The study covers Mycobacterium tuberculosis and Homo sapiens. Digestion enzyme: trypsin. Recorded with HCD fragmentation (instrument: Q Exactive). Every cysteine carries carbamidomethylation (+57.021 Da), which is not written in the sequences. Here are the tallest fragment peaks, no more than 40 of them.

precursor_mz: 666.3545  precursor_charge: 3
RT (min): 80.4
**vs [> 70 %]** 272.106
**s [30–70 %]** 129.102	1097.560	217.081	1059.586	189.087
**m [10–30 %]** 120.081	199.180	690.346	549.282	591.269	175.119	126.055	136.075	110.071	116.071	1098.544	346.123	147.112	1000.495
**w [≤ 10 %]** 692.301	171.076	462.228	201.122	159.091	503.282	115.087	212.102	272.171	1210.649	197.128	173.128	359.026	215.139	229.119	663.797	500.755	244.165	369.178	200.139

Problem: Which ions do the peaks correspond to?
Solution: y1 at 175.119 | a2 at 189.087 | b2 at 217.081 | b3 at 346.123 | y4 at 462.228 | y9^2 at 500.755 | y10^2 at 549.282 | y5 at 591.269 | y6 at 690.346 | y9 at 1000.495 | y10 at 1097.560 | y11 at 1210.649

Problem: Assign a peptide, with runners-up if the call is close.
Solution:
1. SEELSLKLPPNVVEESAR | 0.99

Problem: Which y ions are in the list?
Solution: y1, y4, y5, y6, y9, y10 and y11.

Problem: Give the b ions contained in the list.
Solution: b2 and b3.